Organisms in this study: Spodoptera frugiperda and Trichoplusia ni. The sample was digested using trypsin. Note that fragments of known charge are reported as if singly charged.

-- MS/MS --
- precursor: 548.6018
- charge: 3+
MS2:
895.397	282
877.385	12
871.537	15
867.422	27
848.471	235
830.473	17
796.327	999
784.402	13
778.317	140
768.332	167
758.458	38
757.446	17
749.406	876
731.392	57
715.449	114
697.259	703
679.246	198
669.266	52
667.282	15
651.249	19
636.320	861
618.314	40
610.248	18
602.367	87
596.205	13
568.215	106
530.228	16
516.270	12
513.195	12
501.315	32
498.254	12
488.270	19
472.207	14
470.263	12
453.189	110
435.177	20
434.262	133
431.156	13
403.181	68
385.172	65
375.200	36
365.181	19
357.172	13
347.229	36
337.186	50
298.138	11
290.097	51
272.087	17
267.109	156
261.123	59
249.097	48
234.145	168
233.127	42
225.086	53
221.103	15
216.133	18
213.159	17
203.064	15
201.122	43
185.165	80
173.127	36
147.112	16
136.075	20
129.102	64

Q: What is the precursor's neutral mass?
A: Applying (m/z − 1.00728) × 3 yields 1642.784 Da.

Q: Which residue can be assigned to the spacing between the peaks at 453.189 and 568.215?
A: Gap 115.026: aspartate (D), residue mass 115.027.

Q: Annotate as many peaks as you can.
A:
y1	147.112
y2	234.145
y3	347.229
y4	434.262
y6	636.320
y7	749.406
y8	848.471
b2	267.109
b3	453.189
b4	568.215
b5	697.259
b6	796.327
b7	895.397
y1-H2O	129.102
y2-H2O	216.133
y6-H2O	618.314
y7-H2O	731.392
b2-H2O	249.097
b3-H2O	435.177
b5-H2O	679.246
b6-H2O	778.317
b7-H2O	877.385
a5	669.266
a6	768.332
int. LS-CO	173.127
int. VL-CO	185.165
int. LS	201.122
int. SD	203.064
int. VL	213.159
int. SDS-H2O	272.087
int. SDS	290.097
int. LSDS	403.181
int. WDE	431.156
int. WDEV	530.228

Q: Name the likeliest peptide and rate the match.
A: EHWDEVVLSDSISK
Match probability: 99%
Also possible: none close

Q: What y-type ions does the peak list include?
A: y1, y2, y3, y4, y6, y7 and y8.

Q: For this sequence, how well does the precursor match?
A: Calculated m/z 548.6019 implies an error of -0.2 ppm.

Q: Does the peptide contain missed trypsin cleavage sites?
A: Count: 0.

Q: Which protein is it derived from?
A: Tight junction protein ZO-1 isoform X1 (LOC118277837, A0A9R0DGR8, Spodoptera frugiperda), residues 662 to 675; the same sequence is also encoded elsewhere (other genes: 2).